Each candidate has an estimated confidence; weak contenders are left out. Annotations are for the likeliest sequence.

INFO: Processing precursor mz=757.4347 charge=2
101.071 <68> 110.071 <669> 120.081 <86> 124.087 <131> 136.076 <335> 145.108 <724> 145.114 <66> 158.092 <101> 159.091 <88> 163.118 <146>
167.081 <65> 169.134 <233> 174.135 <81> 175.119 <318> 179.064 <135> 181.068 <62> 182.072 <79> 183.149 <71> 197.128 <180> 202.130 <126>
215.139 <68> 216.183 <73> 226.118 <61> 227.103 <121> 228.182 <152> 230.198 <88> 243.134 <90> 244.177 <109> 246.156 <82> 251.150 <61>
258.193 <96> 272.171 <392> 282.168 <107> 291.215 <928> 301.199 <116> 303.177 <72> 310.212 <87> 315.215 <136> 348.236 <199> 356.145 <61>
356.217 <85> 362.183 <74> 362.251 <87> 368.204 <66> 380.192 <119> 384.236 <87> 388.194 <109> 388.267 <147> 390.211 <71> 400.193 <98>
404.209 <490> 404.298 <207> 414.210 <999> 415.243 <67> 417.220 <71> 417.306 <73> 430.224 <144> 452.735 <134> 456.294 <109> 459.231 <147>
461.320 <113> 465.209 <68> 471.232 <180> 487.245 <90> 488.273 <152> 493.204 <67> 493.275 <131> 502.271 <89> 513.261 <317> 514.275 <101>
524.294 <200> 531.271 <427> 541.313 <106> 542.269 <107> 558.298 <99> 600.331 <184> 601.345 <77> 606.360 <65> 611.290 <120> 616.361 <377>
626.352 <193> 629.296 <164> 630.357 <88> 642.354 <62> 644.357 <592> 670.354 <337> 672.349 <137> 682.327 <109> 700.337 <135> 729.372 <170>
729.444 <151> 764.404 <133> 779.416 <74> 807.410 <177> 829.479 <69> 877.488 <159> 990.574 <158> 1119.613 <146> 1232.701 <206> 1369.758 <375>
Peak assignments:
175.119 y1+ +R
303.177 y2+ +Q
417.220 y3+ +N
601.345 y5+ +AI
764.404 y6+ +Y
877.488 y7+ +I
990.574 y8+ +I
1119.613 y9+ +E
1232.701 y10+ +L
282.168 b1+ +(itraq4)-H
524.294 b3+ +LE
158.092 y1-NH3+
400.193 y3-NH3+
101.071 imm. Q
110.071 imm. H
136.076 imm. Y
145.108 intact tag
Rank 1: (itraq4)-HLEIIYAINQR [0.99]
Modified residues: an iTRAQ 4-plex tag on the N-terminus; Formula: C66[13C]3H112N19[15N]O18; Precursor error: +0.9 ppm; Explained intensity: 21%; Observed mass: 1512.855 Da; Order not shown by the fragments: A7-I8

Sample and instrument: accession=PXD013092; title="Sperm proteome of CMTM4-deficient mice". The sample comes from Mus musculus. Recorded for this sample: material: sperm; itraq mix: Cmtm4 knockout and wild type. The protease here was trypsin. Instrument = Q Exactive.